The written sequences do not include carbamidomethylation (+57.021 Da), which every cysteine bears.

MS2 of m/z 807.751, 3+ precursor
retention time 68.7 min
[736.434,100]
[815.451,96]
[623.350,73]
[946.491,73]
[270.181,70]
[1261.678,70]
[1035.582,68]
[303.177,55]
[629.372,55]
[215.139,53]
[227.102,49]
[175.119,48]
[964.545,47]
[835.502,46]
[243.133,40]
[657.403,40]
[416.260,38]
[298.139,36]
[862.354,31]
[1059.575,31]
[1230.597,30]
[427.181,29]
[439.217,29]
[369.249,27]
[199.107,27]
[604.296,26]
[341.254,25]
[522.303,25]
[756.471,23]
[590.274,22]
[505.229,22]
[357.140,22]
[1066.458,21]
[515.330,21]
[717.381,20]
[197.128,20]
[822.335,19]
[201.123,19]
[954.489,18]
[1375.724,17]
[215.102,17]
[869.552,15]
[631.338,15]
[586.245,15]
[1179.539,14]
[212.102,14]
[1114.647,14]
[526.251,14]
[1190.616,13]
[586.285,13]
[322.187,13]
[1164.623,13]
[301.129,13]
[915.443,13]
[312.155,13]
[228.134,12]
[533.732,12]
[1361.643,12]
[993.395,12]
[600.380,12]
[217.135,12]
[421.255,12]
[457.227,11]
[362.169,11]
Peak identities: 175.119: y1 +R, 322.187: y2 +F, 421.255: y3 +V, 522.303: y4 +T, 623.350: y5 +T, 736.434: y6 +I, 835.502: y7 +V, 964.545: y8 +E, 1035.582: y9 +A, 1164.623: y10 +E, 1261.678: y11 +P, 631.338: y11++, 1375.724: y12 +N, 243.133: b2 +EI, 457.227: b4 +VD, 604.296: b5 +F, 717.381: b6 +I, 303.177: y5-H2O++, 439.217: b4-H2O, 586.285: b5-H2O, 915.443: b8-H2O, 215.139: a2, 199.107: internal-PE-CO, 201.123: internal-SI, 212.102: internal-NP, 215.102: internal-VD, 227.102: internal-PE, 228.134: internal-IN, 298.139: internal-PEA, 362.169: internal-VDF, 427.181: internal-PEAE, 505.229: internal-DFIE, 526.251: internal-PEAEV
Best hit: EIVDFIESINPEAEVITTVFR 99%
Mods: none; Formula: C110H173N25O36; Monoisotopic mass: 2420.2475 Da; Intensity explained: 56%; Bond coverage: 16 of 20; Source protein: Cyclic 2,3-diphosphoglycerate synthetase (cpgS, O26325); Measured neutral mass: 2420.231 Da; Order taken from the database: E1-I2, V3-D4, E7-I9

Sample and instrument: Sample conditions: organism: SEM1b microbial consortium (Ruminiclostridium thermocellum, Coprothermobacter proteolyticus, Methanothermobacter thermautotrophicus and others); material: cells from culture; medium: spruce cellulose medium; time: 18 h. Digestion enzyme: trypsin. The spectra come from Q Exactive, and fragmentation was by HCD.